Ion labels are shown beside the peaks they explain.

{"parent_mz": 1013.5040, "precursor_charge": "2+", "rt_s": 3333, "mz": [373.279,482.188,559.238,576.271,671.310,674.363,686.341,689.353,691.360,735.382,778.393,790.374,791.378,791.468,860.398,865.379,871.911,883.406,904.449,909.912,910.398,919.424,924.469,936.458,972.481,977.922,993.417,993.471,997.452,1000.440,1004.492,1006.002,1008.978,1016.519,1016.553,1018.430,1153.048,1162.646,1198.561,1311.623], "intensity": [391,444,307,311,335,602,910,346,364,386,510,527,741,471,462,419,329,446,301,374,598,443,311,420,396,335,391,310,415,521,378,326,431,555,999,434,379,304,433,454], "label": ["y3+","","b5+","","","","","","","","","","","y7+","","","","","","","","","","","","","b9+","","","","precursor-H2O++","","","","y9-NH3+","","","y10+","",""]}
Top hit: GEDKEFSAEEISSMILIK
Estimated confidence: probable
Not ruled out: n/a
PTMs: none
Molecular formula: C88H144N20O32S
Theoretical neutral mass: 2024.9976 Da
Precursor mass error: -2.1 ppm
Explained intensity: 18%
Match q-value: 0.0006
Protein's organism: Arabidopsis thaliana
Precursor neutral mass: 2024.993 Da
Residues the ladder does not order: G1-E5, F6-A8, E10-I11, S12-I15, L16-K18

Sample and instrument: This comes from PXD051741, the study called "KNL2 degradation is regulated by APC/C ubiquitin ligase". Sample: Arabidopsis thaliana. The study asks how the kinetochore protein KNL2 is degraded in Arabidopsis and tests the role of the APC/C ubiquitin ligase. Tagged KNL2 was affinity-purified from Arabidopsis suspension cells, and the co-purified proteins were identified by gel-based LC-MS/MS to find interaction partners, including ubiquitin-pathway proteins. Sample details: extract: IgG bead affinity purification, in-gel tryptic digest. The proteins were cleaved with trypsin. Spectrometer: maXis.